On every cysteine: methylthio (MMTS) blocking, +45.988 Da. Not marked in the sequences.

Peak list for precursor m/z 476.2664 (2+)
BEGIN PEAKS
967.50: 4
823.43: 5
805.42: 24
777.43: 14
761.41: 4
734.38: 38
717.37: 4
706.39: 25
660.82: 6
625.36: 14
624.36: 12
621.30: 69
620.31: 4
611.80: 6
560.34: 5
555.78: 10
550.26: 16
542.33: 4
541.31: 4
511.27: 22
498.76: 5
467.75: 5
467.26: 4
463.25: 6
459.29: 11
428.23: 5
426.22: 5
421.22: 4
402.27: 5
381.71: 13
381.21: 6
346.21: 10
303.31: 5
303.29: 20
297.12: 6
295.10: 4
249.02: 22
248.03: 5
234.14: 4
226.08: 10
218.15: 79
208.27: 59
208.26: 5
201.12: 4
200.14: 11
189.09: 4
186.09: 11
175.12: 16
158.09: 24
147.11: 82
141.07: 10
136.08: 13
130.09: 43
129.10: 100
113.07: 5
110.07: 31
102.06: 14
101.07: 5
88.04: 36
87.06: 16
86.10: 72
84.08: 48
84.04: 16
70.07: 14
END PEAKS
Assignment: RTYEAIAK - high, 95%
Elemental formula: C42H70N12O13
Precursor error: -0.3 ppm
Explained intensity: 59%
Bond coverage: 5 of 7
Source protein: E3 ubiquitin-protein ligase TRIM35 (Trim35, Q8C006)
Residues: 167-174
Precursor neutral mass: 950.518 Da
Residues whose order the peaks leave open: R1-Y3
Peak annotations:
- y_1, 147.11
- y_2, 218.15
- y_4, 402.27
- b_3, 421.22
- b_4, 550.26
- b_5, 621.30
- b_6, 734.38
- b_7, 805.42
- y_1-H2O, 129.10
- y_1-NH3, 130.09
- y_2-H2O, 200.14
- y_2-NH3, 201.12
- a_6, 706.39
- a_7, 777.43
- parent-H2O^2+, 467.26
- parent-NH3^2+, 467.75
- E-H2O immonium, 84.04
- K-NH3 immonium, 84.08
- L/I immonium, 86.10
- E immonium, 102.06
- Y immonium, 136.08

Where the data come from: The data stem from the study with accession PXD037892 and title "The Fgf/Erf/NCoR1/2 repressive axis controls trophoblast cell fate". Source species: Mus musculus. Digestion was done with trypsin. Fragmentation type: HCD.